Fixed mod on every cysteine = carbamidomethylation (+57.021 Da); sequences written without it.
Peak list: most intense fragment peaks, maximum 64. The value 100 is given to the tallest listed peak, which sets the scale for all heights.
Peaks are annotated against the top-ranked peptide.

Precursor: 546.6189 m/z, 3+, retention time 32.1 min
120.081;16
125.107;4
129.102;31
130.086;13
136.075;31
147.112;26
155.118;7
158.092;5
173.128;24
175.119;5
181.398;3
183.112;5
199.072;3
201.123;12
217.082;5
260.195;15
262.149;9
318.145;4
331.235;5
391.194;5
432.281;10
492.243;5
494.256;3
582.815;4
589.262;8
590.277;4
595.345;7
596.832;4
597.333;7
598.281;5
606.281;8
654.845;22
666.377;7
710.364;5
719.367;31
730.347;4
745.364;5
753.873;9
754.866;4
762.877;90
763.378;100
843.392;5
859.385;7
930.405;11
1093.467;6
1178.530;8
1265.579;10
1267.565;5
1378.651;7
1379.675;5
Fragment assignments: 147.112 = y1 +K | 260.195 = y2 +L | 331.235 = y3 +A | 432.281 = y4 +T | 595.345 = y5 +Y | 666.377 = y6 +A | 654.845 = y11++ | 719.367 = y12++ +E | 762.877 = y13++ +S | 201.123 = b2 +LS | 1378.651 = b12 | 129.102 = y1-H2O | 130.086 = y1-NH3 | 710.364 = y12-H2O++ | 753.873 = y13-H2O++ | 183.112 = b2-H2O | 173.128 = a2 | 199.072 = SE-H2O internal | 217.082 = SE internal | 136.075 = Imm-Y | 763.378 = y13++ 13C
Top candidate: LSELRDEEAYTALK (confidence 99%)
Monoisotopic mass: 1636.8308 Da
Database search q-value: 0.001
Observed mass: 1636.835 Da

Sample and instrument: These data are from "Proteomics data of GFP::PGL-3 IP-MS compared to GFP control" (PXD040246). Sample source (organism): Caenorhabditis elegans. Sample conditions: material: embryos; treatment: heat stress (26 °C); extract: GFP-Trap immunoprecipitation. Proteins were cut into peptides with trypsin. The fragmentation method was HCD, and the measurements were made on Orbitrap Exploris 480.